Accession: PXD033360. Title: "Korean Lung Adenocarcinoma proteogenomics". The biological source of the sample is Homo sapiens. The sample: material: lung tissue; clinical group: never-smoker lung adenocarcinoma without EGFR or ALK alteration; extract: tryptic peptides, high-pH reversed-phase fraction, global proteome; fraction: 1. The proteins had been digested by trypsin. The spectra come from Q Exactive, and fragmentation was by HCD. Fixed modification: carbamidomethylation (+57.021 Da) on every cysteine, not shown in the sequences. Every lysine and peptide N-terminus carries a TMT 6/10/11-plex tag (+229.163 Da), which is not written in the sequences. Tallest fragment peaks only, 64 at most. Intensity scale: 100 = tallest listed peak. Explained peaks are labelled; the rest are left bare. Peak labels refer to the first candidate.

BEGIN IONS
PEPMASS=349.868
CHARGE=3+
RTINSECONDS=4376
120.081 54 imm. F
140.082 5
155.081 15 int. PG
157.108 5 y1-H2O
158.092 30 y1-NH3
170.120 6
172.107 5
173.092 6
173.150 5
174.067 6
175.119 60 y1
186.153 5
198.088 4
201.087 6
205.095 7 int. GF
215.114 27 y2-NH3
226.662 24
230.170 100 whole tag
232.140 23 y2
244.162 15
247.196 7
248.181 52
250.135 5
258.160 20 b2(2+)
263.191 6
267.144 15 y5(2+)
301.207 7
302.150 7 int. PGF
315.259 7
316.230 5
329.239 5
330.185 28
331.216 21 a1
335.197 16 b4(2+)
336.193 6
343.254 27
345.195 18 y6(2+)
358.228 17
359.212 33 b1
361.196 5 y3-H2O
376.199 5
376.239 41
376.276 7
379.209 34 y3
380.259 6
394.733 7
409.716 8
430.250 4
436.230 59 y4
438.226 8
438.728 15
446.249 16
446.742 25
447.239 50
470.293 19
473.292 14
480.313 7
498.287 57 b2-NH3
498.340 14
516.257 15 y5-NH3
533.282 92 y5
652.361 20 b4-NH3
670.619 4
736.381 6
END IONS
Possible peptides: {"ERPGFGR": "confident, 99%"}
PTMs: only the fixed ones | Elemental formula: C43[13C]4H75N14[15N]O12 | Calculated mass: 1046.5824 Da | Share of listed intensity explained: 59% | Backbone bonds with an ion: 6 of 6 | From protein: ATP-dependent RNA helicase DDX3Y (DDX3Y, O15523) | Protein positions: 110-116 | Taxon: Homo sapiens | Neutral mass: 1046.582 Da